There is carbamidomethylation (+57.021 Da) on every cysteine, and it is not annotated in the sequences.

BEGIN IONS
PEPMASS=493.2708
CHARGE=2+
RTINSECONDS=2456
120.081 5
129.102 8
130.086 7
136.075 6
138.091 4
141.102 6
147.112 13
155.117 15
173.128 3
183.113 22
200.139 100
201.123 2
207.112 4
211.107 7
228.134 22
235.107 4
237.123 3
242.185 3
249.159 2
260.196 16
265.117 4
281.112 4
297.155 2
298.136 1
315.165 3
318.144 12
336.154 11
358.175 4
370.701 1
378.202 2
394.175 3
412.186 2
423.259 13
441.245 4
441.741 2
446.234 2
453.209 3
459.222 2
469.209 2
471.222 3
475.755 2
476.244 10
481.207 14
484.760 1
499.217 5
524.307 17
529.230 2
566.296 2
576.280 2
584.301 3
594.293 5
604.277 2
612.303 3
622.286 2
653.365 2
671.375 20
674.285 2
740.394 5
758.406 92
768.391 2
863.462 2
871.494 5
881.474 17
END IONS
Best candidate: NLSFTYLK
How sure: 0.99
Mods: none | Precursor error: -1.0 ppm | Bond coverage: 7 of 7 | Protein: Inactive peptidyl-prolyl cis-trans isomerase FKBP6 (FKBP6, O75344) | Protein's organism: Homo sapiens | Order not shown by the fragments: none
Labelled peaks: {"Imm-F": 120.081, "y1-H2O": 129.102, "y1-NH3": 130.086, "Imm-Y": 136.075, "y1": 147.112, "internal LS-CO": 173.128, "internal LS-H2O": 183.113, "a2": 200.139, "internal LS": 201.123, "internal SF-CO": 207.112, "b2-NH3": 211.107, "b2": 228.134, "internal SF": 235.107, "internal TY-CO": 237.123, "y2-H2O": 242.185, "y2": 260.196, "internal TY": 265.117, "b3-H2O": 297.155, "b3-NH3": 298.136, "b3": 315.165, "internal SFT-H2O": 318.144, "internal SFT": 336.154, "y6-H2O^2+": 370.701, "internal TYL": 378.202, "internal FTY-H2O": 394.175, "internal FTY": 412.186, "y3": 423.259, "precursor-NH3^2+": 484.760, "internal SFTY": 499.217, "y4": 524.307, "y5-H2O": 653.365, "y5": 671.375, "y6-H2O": 740.394, "y6": 758.406, "y7": 871.494}

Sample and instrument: Sample organism: Homo sapiens. Spectra were acquired by HCD fragmentation.